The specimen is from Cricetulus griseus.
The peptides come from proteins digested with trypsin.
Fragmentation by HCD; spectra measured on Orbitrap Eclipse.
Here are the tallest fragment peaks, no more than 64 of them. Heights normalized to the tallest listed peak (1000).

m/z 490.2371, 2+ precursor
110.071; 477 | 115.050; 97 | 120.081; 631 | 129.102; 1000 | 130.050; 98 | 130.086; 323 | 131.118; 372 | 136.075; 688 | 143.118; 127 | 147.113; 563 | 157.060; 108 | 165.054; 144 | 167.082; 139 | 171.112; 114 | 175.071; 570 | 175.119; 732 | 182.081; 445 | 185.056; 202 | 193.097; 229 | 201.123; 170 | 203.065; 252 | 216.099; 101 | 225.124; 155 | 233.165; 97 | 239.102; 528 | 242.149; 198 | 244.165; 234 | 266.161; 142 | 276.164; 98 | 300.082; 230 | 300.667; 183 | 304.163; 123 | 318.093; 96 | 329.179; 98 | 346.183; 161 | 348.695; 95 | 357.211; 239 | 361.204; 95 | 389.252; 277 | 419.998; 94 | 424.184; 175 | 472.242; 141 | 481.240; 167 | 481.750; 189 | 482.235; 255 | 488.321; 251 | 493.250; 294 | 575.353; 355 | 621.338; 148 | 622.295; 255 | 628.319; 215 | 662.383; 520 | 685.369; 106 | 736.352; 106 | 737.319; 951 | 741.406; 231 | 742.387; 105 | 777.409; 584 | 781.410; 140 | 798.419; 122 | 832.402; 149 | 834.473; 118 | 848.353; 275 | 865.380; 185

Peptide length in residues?
9 residues in total.

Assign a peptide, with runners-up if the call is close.
DSDSSVLTR (very high, 99%)

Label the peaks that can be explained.
175.07 (a2), 175.12 (y1), 185.06 (b2-H2O), 203.07 (b2), 276.16 (y2), 300.08 (b3-H2O), 318.09 (b3), 389.25 (y3), 481.24 (parent-H2O(2+)), 488.32 (y4), 575.35 (y5), 662.38 (y6), 777.41 (y7)

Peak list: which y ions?
y1, y2, y3, y4, y5, y6 and y7.

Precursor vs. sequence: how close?
By calculation the m/z is 490.2382, which means an error of -2.2 ppm.

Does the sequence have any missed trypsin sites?
Zero.